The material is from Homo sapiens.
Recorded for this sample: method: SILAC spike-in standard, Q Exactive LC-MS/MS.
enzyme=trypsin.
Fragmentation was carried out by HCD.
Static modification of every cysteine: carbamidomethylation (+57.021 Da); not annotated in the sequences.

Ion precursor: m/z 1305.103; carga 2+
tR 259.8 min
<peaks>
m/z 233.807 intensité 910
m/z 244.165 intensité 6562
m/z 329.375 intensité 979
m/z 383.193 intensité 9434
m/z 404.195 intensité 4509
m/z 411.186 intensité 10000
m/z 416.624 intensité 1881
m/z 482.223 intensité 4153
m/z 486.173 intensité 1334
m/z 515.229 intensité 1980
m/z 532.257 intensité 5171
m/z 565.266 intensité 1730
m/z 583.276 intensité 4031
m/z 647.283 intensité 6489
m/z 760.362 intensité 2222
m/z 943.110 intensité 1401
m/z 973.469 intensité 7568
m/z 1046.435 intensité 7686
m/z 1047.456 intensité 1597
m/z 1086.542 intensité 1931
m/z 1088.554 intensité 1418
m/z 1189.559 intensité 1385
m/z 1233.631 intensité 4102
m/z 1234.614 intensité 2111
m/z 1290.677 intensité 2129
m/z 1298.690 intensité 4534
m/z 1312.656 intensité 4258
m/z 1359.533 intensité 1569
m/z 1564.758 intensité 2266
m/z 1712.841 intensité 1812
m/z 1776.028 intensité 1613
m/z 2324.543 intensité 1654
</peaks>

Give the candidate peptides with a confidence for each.
[Gln->pyro-Glu]-QEGIATSDNFMQAFLNVLDQCPK 99%

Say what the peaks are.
{"244.165": "y2+", "404.195": "y3+", "532.257": "y4+", "647.283": "y5+", "760.362": "y6+", "973.469": "y8+", "1086.542": "y9+", "1233.631": "y10+", "411.186": "b4+", "482.223": "b5+", "583.276": "b6+", "1046.435": "b10+", "515.229": "y4-NH3+", "565.266": "b6-H2O+", "1359.533": "b13-NH3+", "383.193": "a4+"}

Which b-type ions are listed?
b4, b5, b6 and b10.

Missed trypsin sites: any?
No, none.

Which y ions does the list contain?
y2, y3, y4, y5, y6, y8, y9 and y10.